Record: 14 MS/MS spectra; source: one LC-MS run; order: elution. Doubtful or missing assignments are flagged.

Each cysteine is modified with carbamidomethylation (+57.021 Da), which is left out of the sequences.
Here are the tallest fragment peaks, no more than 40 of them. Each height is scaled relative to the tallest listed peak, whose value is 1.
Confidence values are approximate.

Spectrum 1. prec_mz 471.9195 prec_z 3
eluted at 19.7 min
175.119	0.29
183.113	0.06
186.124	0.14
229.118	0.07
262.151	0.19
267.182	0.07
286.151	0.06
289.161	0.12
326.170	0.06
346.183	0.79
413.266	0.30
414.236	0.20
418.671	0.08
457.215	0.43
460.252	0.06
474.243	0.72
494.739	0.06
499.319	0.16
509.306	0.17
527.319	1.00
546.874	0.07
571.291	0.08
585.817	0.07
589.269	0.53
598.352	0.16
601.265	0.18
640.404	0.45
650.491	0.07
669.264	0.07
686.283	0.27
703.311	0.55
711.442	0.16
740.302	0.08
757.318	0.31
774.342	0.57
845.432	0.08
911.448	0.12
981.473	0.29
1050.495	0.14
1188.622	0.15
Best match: GKVEIIANDQGNR (prob. 0.99)
Peptide ends: one end was not made by the enzyme
Ions assigned:
175.119	0.29 y1
183.113	0.06 ?
186.124	0.14 b2
229.118	0.07 int. VE
262.151	0.19 ?
267.182	0.07 b3-H2O
286.151	0.06 ?
289.161	0.12 y2
326.170	0.06 ?
346.183	0.79 y3
413.266	0.30 ?
414.236	0.20 b4
418.671	0.08 ?
457.215	0.43 y4-NH3
460.252	0.06 ?
474.243	0.72 y4
494.739	0.06 ?
499.319	0.16 ?
509.306	0.17 b5-H2O
527.319	1.00 b5
546.874	0.07 ?
571.291	0.08 ?
585.817	0.07 ?
589.269	0.53 y5
598.352	0.16 ?
601.265	0.18 ?
640.404	0.45 b6
650.491	0.07 ?
669.264	0.07 ?
686.283	0.27 y6-NH3
703.311	0.55 y6
711.442	0.16 b7
740.302	0.08 ?
757.318	0.31 y7-NH3
774.342	0.57 y7
845.432	0.08 ?
911.448	0.12 ?
981.473	0.29 ?
1050.495	0.14 ?
1188.622	0.15 ?

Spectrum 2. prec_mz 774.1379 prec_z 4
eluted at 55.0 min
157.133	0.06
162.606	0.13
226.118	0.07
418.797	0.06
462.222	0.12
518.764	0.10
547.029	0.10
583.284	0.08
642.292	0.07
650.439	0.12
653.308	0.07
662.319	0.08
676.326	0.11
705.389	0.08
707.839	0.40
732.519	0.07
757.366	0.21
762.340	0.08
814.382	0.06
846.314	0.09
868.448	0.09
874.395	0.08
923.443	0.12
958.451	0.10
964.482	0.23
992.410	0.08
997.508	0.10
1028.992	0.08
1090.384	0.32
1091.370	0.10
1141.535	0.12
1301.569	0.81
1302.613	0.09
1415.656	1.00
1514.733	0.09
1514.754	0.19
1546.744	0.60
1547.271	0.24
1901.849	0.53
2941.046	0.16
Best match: ALSDHHVYLEGTLLKPNM(+15.99)VTAGHSCPTK via the M+1 peak (prob. 0.60); else something else (prob. 0.40)
Ions assigned:
157.133	0.06 a2
162.606	0.13 ?
226.118	0.07 ?
418.797	0.06 ?
462.222	0.12 b8^2
518.764	0.10 b9^2
547.029	0.10 ?
583.284	0.08 b10^2
642.292	0.07 ?
650.439	0.12 ?
653.308	0.07 b12-H2O^2
662.319	0.08 b12^2
676.326	0.11 ?
705.389	0.08 ?
707.839	0.40 ?
732.519	0.07 ?
757.366	0.21 ?
762.340	0.08 ?
814.382	0.06 ?
846.314	0.09 ?
868.448	0.09 ?
874.395	0.08 ?
923.443	0.12 b8
958.451	0.10 y9
964.482	0.23 y18^2
992.410	0.08 ?
997.508	0.10 ?
1028.992	0.08 y19^2
1090.384	0.32 ?
1091.370	0.10 ?
1141.535	0.12 ?
1301.569	0.81 y12-NH3
1302.613	0.09 ?
1415.656	1.00 y13
1514.733	0.09 ?
1514.754	0.19 ?
1546.744	0.60 ?
1547.271	0.24 ?
1901.849	0.53 ?
2941.046	0.16 ?

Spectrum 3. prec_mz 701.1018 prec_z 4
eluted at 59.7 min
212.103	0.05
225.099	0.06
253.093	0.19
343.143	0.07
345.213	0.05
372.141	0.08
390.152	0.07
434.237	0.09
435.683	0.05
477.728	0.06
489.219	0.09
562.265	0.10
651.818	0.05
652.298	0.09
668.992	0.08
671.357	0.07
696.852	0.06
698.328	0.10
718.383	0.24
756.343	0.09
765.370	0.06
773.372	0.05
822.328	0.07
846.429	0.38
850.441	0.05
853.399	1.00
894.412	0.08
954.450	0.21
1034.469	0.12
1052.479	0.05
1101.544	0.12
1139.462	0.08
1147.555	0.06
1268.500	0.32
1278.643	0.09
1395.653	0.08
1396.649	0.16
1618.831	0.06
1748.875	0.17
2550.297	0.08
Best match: DHHVYLEGTLLKPNMVTPGHGCPTK (prob. 0.99)
Peptide ends: one end was not made by the enzyme
Ions assigned:
212.103	0.05 int. PN
225.099	0.06 a2
253.093	0.19 b2
343.143	0.07 int. PNM
345.213	0.05 y3
372.141	0.08 b3-H2O
390.152	0.07 b3
434.237	0.09 ?
435.683	0.05 ?
477.728	0.06 y9^2
489.219	0.09 b4
562.265	0.10 y5
651.818	0.05 ?
652.298	0.09 ?
668.992	0.08 ?
671.357	0.07 ?
696.852	0.06 precursor-NH3^4
698.328	0.10 y13^2
718.383	0.24 ?
756.343	0.09 y7
765.370	0.06 b6
773.372	0.05 ?
822.328	0.07 ?
846.429	0.38 ?
850.441	0.05 y23^3
853.399	1.00 y8
894.412	0.08 b7
954.450	0.21 y9
1034.469	0.12 b9-H2O
1052.479	0.05 b9
1101.544	0.12 ?
1139.462	0.08 ?
1147.555	0.06 b10-H2O
1268.500	0.32 ?
1278.643	0.09 b11
1395.653	0.08 y13
1396.649	0.16 ?
1618.831	0.06 y15-H2O
1748.875	0.17 b15
2550.297	0.08 ?

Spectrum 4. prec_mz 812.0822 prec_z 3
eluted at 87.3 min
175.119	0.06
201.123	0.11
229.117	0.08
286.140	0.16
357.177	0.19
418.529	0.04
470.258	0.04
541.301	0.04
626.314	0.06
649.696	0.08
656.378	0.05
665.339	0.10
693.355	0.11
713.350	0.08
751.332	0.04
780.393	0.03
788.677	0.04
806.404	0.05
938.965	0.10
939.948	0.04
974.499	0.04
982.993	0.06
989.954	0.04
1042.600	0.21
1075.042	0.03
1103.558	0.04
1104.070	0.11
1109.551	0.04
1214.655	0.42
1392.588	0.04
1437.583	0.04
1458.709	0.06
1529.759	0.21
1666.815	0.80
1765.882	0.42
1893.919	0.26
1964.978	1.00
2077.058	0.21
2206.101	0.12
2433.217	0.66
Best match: DLGAIAQVHAEN(+0.98)GDIIVEEQRR (prob. 0.98)
Ions assigned:
175.119	0.06 y1
201.123	0.11 a2
229.117	0.08 b2
286.140	0.16 b3
357.177	0.19 b4
418.529	0.04 ?
470.258	0.04 b5
541.301	0.04 b6
626.314	0.06 ?
649.696	0.08 ?
656.378	0.05 ?
665.339	0.10 y11^2
693.355	0.11 ?
713.350	0.08 ?
751.332	0.04 ?
780.393	0.03 ?
788.677	0.04 ?
806.404	0.05 precursor-NH3^3
938.965	0.10 y16-NH3^2
939.948	0.04 ?
974.499	0.04 y17-NH3^2
982.993	0.06 y17^2
989.954	0.04 ?
1042.600	0.21 y8
1075.042	0.03 y19^2
1103.558	0.04 y20^2
1104.070	0.11 ?
1109.551	0.04 ?
1214.655	0.42 y10
1392.588	0.04 ?
1437.583	0.04 ?
1458.709	0.06 y12
1529.759	0.21 y13
1666.815	0.80 y14
1765.882	0.42 y15
1893.919	0.26 y16
1964.978	1.00 y17
2077.058	0.21 ?
2206.101	0.12 y20
2433.217	0.66 ?

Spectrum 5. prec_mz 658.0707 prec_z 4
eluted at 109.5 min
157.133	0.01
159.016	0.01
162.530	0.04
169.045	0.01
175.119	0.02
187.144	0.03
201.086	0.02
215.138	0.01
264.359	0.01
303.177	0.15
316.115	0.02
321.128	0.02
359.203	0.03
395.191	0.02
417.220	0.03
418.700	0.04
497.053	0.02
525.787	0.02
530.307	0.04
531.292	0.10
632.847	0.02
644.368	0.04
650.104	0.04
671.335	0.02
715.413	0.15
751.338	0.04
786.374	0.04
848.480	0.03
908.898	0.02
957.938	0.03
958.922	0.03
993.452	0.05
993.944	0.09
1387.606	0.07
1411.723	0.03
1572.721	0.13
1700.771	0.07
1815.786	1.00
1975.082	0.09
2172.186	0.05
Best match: DRDQMQVERDNLAEDVALLN(+0.98)QR (prob. 0.85); else something else (prob. 0.15)
Ions assigned:
157.133	0.01 ?
159.016	0.01 ?
162.530	0.04 ?
169.045	0.01 ?
175.119	0.02 y1
187.144	0.03 ?
201.086	0.02 int. AE
215.138	0.01 ?
264.359	0.01 ?
303.177	0.15 y2
316.115	0.02 int. AED
321.128	0.02 ?
359.203	0.03 ?
395.191	0.02 ?
417.220	0.03 ?
418.700	0.04 ?
497.053	0.02 ?
525.787	0.02 ?
530.307	0.04 ?
531.292	0.10 y4
632.847	0.02 ?
644.368	0.04 y5
650.104	0.04 ?
671.335	0.02 ?
715.413	0.15 y6
751.338	0.04 ?
786.374	0.04 b13^2
848.480	0.03 ?
908.898	0.02 ?
957.938	0.03 b16^2
958.922	0.03 ?
993.452	0.05 b17^2
993.944	0.09 ?
1387.606	0.07 b11
1411.723	0.03 ?
1572.721	0.13 ?
1700.771	0.07 b14
1815.786	1.00 b15
1975.082	0.09 ?
2172.186	0.05 ?

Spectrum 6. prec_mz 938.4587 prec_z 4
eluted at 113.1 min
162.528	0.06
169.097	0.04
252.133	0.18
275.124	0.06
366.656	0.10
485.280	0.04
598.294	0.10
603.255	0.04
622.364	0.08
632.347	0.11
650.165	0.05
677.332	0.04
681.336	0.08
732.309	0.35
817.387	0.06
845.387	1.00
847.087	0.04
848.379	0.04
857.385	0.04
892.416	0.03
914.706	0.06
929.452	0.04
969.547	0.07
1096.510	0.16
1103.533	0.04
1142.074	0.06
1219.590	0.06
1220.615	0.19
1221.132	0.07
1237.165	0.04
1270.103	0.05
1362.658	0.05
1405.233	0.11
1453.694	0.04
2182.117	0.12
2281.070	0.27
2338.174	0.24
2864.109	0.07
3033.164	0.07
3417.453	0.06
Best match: HHNDVEIPATVTGVGLEEKDTFPECPLHFLAQK, carrying a sodium ion in place of a proton (+21.982 Da) at an undetermined site (prob. 0.40); else something else (prob. 0.60)
Ions assigned:
162.528	0.06 ?
169.097	0.04 int. PA
252.133	0.18 ?
275.124	0.06 b2
366.656	0.10 b6^2
485.280	0.04 ?
598.294	0.10 b11-H2O^2
603.255	0.04 b5
622.364	0.08 ?
632.347	0.11 ?
650.165	0.05 ?
677.332	0.04 b13-H2O^2
681.336	0.08 y11^2
732.309	0.35 b6
817.387	0.06 a7
845.387	1.00 b7
847.087	0.04 ?
848.379	0.04 ?
857.385	0.04 ?
892.416	0.03 ?
914.706	0.06 ?
929.452	0.04 ?
969.547	0.07 ?
1096.510	0.16 b10-H2O
1103.533	0.04 y18-H2O^2
1142.074	0.06 ?
1219.590	0.06 ?
1220.615	0.19 ?
1221.132	0.07 ?
1237.165	0.04 ?
1270.103	0.05 ?
1362.658	0.05 ?
1405.233	0.11 ?
1453.694	0.04 y26^2
2182.117	0.12 ?
2281.070	0.27 y19
2338.174	0.24 ?
2864.109	0.07 ?
3033.164	0.07 ?
3417.453	0.06 ?

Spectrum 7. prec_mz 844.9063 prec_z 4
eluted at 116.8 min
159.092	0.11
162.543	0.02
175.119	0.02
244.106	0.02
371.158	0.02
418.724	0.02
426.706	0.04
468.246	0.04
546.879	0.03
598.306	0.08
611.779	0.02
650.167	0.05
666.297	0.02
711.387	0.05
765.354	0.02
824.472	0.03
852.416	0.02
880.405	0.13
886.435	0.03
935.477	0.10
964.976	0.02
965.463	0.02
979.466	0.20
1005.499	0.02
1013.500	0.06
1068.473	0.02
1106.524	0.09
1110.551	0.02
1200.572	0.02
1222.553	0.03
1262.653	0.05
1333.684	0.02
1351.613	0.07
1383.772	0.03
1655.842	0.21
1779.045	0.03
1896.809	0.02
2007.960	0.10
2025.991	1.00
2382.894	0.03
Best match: VDCHTGPIVWGEPGTN(+0.98)GQHAFYQLIHQGTR (prob. 0.85); else something else (prob. 0.15)
Ions assigned:
159.092	0.11 immonium W
162.543	0.02 ?
175.119	0.02 y1
244.106	0.02 int. WG
371.158	0.02 int. PGTN(+0.98)
418.724	0.02 ?
426.706	0.04 ?
468.246	0.04 ?
546.879	0.03 ?
598.306	0.08 y5
611.779	0.02 b11^2
650.167	0.05 ?
666.297	0.02 ?
711.387	0.05 y6
765.354	0.02 ?
824.472	0.03 y7
852.416	0.02 ?
880.405	0.13 b8
886.435	0.03 ?
935.477	0.10 ?
964.976	0.02 y17^2
965.463	0.02 ?
979.466	0.20 b9
1005.499	0.02 ?
1013.500	0.06 y18^2
1068.473	0.02 ?
1106.524	0.09 y20^2
1110.551	0.02 ?
1200.572	0.02 ?
1222.553	0.03 b11
1262.653	0.05 y10
1333.684	0.02 y11
1351.613	0.07 b12
1383.772	0.03 ?
1655.842	0.21 y14
1779.045	0.03 ?
1896.809	0.02 ?
2007.960	0.10 y18-H2O
2025.991	1.00 y18
2382.894	0.03 ?

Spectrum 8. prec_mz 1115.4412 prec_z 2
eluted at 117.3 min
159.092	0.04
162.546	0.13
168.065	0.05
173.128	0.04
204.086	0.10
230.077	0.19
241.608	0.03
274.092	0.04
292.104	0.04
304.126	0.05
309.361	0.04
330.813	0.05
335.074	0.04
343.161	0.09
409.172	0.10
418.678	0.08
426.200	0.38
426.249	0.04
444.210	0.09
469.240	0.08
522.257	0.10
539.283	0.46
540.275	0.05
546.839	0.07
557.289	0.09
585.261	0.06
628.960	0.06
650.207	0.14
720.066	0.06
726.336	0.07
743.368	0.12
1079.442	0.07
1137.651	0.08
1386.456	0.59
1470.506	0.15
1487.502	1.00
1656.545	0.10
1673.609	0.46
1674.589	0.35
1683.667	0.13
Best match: DNLTLWTSDQQDDEGGEGNN plus a sodium ion in place of a proton (+21.982 Da), site not determined (prob. 0.40); else something else (prob. 0.60)
Ions assigned:
159.092	0.04 immonium W
162.546	0.13 ?
168.065	0.05 ?
173.128	0.04 ?
204.086	0.10 ?
230.077	0.19 b2
241.608	0.03 ?
274.092	0.04 ?
292.104	0.04 ?
304.126	0.05 y3
309.361	0.04 ?
330.813	0.05 ?
335.074	0.04 ?
343.161	0.09 b3
409.172	0.10 ?
418.678	0.08 ?
426.200	0.38 b4-H2O
426.249	0.04 ?
444.210	0.09 b4
469.240	0.08 ?
522.257	0.10 ?
539.283	0.46 b5-H2O
540.275	0.05 b5-NH3
546.839	0.07 ?
557.289	0.09 b5
585.261	0.06 ?
628.960	0.06 ?
650.207	0.14 ?
720.066	0.06 ?
726.336	0.07 b6-NH3
743.368	0.12 b6
1079.442	0.07 ?
1137.651	0.08 ?
1386.456	0.59 y13
1470.506	0.15 y14-NH3
1487.502	1.00 y14
1656.545	0.10 y15-NH3
1673.609	0.46 y15
1674.589	0.35 ?
1683.667	0.13 b14

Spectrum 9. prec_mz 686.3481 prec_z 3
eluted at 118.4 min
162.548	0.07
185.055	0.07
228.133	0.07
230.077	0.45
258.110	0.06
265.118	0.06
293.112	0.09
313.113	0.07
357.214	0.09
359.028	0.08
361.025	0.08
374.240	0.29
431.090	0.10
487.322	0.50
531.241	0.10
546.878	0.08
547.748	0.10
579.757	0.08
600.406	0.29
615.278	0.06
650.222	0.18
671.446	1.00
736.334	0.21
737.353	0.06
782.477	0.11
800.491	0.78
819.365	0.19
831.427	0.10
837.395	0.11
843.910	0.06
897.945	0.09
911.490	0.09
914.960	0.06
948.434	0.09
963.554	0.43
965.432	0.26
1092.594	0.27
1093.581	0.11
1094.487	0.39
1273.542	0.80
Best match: N(+0.98)NIQHQTQEYEALLNIK (prob. 0.85); else N(+0.98)NIQHQTQEYEALLNLK (prob. 0.10); else NN(+0.98)IQHQTQEYEALLNLK (prob. 0.05)
Ions assigned (top candidate):
162.548	0.07 ?
185.055	0.07 ?
228.133	0.07 int. NI
230.077	0.45 b2
258.110	0.06 int. QE
265.118	0.06 int. EY-CO
293.112	0.09 int. EY
313.113	0.07 ?
357.214	0.09 y3-NH3
359.028	0.08 ?
361.025	0.08 ?
374.240	0.29 y3
431.090	0.10 ?
487.322	0.50 y4
531.241	0.10 ?
546.878	0.08 ?
547.748	0.10 b9^2
579.757	0.08 ?
600.406	0.29 y5
615.278	0.06 ?
650.222	0.18 ?
671.446	1.00 y6
736.334	0.21 b6
737.353	0.06 ?
782.477	0.11 y7-H2O
800.491	0.78 y7
819.365	0.19 b7-H2O
831.427	0.10 ?
837.395	0.11 b7
843.910	0.06 ?
897.945	0.09 ?
911.490	0.09 ?
914.960	0.06 ?
948.434	0.09 b8-NH3
963.554	0.43 y8
965.432	0.26 b8
1092.594	0.27 y9
1093.581	0.11 ?
1094.487	0.39 b9
1273.542	0.80 ?

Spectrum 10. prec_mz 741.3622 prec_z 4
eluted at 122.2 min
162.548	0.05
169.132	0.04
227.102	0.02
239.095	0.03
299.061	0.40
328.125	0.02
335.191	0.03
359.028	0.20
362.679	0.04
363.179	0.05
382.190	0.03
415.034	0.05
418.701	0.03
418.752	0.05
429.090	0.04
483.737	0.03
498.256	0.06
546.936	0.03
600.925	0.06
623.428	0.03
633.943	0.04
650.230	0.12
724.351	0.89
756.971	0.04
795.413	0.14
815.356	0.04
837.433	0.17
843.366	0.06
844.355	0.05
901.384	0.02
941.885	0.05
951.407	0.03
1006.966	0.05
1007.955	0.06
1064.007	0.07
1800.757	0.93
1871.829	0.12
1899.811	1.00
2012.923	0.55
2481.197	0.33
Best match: NGPDSDRLPTSHTCFN(+0.98)VLLLPEYSTK (prob. 0.65); else N(+0.98)GPDSDRLPTSHTCFNVLLLPEYSTK (prob. 0.20)
The doubt is over which residue is modified.
Ions assigned (top candidate):
162.548	0.05 ?
169.132	0.04 ?
227.102	0.02 int. PE
239.095	0.03 ?
299.061	0.40 ?
328.125	0.02 ?
335.191	0.03 y3
359.028	0.20 ?
362.679	0.04 y6^2
363.179	0.05 ?
382.190	0.03 ?
415.034	0.05 ?
418.701	0.03 ?
418.752	0.05 ?
429.090	0.04 ?
483.737	0.03 ?
498.256	0.06 y4
546.936	0.03 ?
600.925	0.06 b16^3
623.428	0.03 ?
633.943	0.04 b17^3
650.230	0.12 ?
724.351	0.89 y6
756.971	0.04 ?
795.413	0.14 ?
815.356	0.04 ?
837.433	0.17 y7
843.366	0.06 b15^2
844.355	0.05 ?
901.384	0.02 ?
941.885	0.05 ?
951.407	0.03 ?
1006.966	0.05 b18^2
1007.955	0.06 ?
1064.007	0.07 ?
1800.757	0.93 b16
1871.829	0.12 a17
1899.811	1.00 b17
2012.923	0.55 b18
2481.197	0.33 ?

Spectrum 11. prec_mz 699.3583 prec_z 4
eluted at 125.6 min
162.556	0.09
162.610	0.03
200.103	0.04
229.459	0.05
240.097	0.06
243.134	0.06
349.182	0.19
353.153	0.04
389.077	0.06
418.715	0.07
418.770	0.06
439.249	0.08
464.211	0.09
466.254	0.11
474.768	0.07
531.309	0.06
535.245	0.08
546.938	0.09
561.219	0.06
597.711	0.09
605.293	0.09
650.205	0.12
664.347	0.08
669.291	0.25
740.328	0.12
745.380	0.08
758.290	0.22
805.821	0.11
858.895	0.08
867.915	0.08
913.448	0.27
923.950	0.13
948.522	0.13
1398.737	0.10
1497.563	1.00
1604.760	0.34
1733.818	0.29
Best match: KHQILEQALEDYAQTIHQLAN(+0.98)SSR (prob. 0.90)
Ions assigned:
162.556	0.09 ?
162.610	0.03 ?
200.103	0.04 int. QA
229.459	0.05 ?
240.097	0.06 ?
243.134	0.06 int. LE
349.182	0.19 y3
353.153	0.04 ?
389.077	0.06 ?
418.715	0.07 ?
418.770	0.06 ?
439.249	0.08 b7^2
464.211	0.09 y4
466.254	0.11 b8-NH3^2
474.768	0.07 b8^2
531.309	0.06 b9^2
535.245	0.08 y5
546.938	0.09 ?
561.219	0.06 ?
597.711	0.09 ?
605.293	0.09 ?
650.205	0.12 ?
664.347	0.08 ?
669.291	0.25 ?
740.328	0.12 ?
745.380	0.08 y13^2
758.290	0.22 ?
805.821	0.11 ?
858.895	0.08 y15-NH3^2
867.915	0.08 ?
913.448	0.27 y8
923.950	0.13 y16^2
948.522	0.13 b8
1398.737	0.10 ?
1497.563	1.00 ?
1604.760	0.34 y14
1733.818	0.29 y15

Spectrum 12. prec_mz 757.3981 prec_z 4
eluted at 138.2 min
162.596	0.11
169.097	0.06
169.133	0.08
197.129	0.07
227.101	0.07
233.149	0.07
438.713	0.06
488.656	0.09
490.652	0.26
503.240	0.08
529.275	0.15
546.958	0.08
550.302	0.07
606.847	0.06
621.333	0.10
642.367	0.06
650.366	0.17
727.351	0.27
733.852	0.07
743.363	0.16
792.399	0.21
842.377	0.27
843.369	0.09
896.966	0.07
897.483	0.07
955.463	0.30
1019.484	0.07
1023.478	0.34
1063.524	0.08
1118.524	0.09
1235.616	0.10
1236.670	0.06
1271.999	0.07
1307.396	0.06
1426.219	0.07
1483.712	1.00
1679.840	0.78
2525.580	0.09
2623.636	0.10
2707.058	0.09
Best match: HIADLAGNTELVLPVPAFNVIN(+0.98)GGSHAGNK (prob. 0.90)
Ions assigned:
162.596	0.11 ?
169.097	0.06 int. PA
169.133	0.08 int. PV-CO
197.129	0.07 int. PV
227.101	0.07 ?
233.149	0.07 ?
438.713	0.06 b9-NH3^2
488.656	0.09 ?
490.652	0.26 ?
503.240	0.08 b10-NH3^2
529.275	0.15 int. PAFNV
546.958	0.08 ?
550.302	0.07 b5
606.847	0.06 ?
621.333	0.10 b6
642.367	0.06 ?
650.366	0.17 ?
727.351	0.27 y8
733.852	0.07 y15-NH3^2
743.363	0.16 ?
792.399	0.21 b8
842.377	0.27 y9
843.369	0.09 ?
896.966	0.07 y18^2
897.483	0.07 ?
955.463	0.30 y10
1019.484	0.07 ?
1023.478	0.34 ?
1063.524	0.08 ?
1118.524	0.09 ?
1235.616	0.10 ?
1236.670	0.06 ?
1271.999	0.07 ?
1307.396	0.06 ?
1426.219	0.07 ?
1483.712	1.00 y15
1679.840	0.78 y17
2525.580	0.09 ?
2623.636	0.10 ?
2707.058	0.09 ?

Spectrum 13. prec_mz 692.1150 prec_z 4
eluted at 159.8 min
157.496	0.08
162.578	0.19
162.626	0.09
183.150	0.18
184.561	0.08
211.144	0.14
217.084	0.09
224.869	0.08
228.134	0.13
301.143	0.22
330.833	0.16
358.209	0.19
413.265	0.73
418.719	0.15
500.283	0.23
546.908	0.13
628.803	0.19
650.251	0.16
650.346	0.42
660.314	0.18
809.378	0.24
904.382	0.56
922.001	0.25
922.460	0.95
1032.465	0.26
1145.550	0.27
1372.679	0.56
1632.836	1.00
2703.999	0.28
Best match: DNTVEHLLPLFLVQLKDECPEVR via the M+1 peak (prob. 0.90)
Ions assigned:
157.496	0.08 ?
162.578	0.19 ?
162.626	0.09 ?
183.150	0.18 int. LP-CO
184.561	0.08 ?
211.144	0.14 int. LP
217.084	0.09 ?
224.869	0.08 ?
228.134	0.13 int. VQ
301.143	0.22 ?
330.833	0.16 ?
358.209	0.19 int. PLF
413.265	0.73 ?
418.719	0.15 ?
500.283	0.23 y4
546.908	0.13 ?
628.803	0.19 y10-NH3^2
650.251	0.16 ?
650.346	0.42 ?
660.314	0.18 y5
809.378	0.24 b7
904.382	0.56 y7
922.001	0.25 y15^2
922.460	0.95 b8
1032.465	0.26 y8
1145.550	0.27 y9
1372.679	0.56 y11
1632.836	1.00 y13
2703.999	0.28 ?

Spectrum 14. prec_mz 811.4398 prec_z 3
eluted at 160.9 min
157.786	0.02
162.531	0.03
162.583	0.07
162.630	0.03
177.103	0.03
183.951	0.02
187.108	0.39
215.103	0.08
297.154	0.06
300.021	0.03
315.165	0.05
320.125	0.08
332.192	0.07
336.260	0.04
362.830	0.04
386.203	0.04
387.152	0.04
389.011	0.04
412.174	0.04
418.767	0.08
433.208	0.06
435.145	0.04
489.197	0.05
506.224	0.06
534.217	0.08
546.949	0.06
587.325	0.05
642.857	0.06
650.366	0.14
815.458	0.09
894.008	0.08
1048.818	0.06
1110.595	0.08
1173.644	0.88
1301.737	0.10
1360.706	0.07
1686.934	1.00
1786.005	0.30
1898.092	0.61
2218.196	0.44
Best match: DVDGFLVGGASLKPEFID(+14.02)IINAK (prob. 0.20); else DVDGFLVGGASLKPE(+14.02)FIDIINAK (prob. 0.20); else something else (prob. 0.60)
The doubt is over which residue is modified.
Ions assigned (top candidate):
157.786	0.02 ?
162.531	0.03 ?
162.583	0.07 ?
162.630	0.03 ?
177.103	0.03 ?
183.951	0.02 ?
187.108	0.39 a2
215.103	0.08 b2
297.154	0.06 ?
300.021	0.03 ?
315.165	0.05 y3-NH3
320.125	0.08 int. DGF
332.192	0.07 y3
336.260	0.04 ?
362.830	0.04 ?
386.203	0.04 ?
387.152	0.04 b4
389.011	0.04 ?
412.174	0.04 ?
418.767	0.08 ?
433.208	0.06 int. DGFL
435.145	0.04 ?
489.197	0.05 ?
506.224	0.06 a5
534.217	0.08 b5
546.949	0.06 ?
587.325	0.05 y10^2
642.857	0.06 y11-NH3^2
650.366	0.14 ?
815.458	0.09 y15^2
894.008	0.08 ?
1048.818	0.06 ?
1110.595	0.08 ?
1173.644	0.88 y10
1301.737	0.10 y11
1360.706	0.07 ?
1686.934	1.00 y16
1786.005	0.30 y17
1898.092	0.61 ?
2218.196	0.44 y21

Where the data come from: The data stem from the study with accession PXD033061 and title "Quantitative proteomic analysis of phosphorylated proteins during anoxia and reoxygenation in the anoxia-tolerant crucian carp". Species of origin: Carassius carassius. Sample conditions: material: brain; extract: phosphopeptides (TiO2 enrichment). Protease: trypsin. Which instrument? Q Exactive.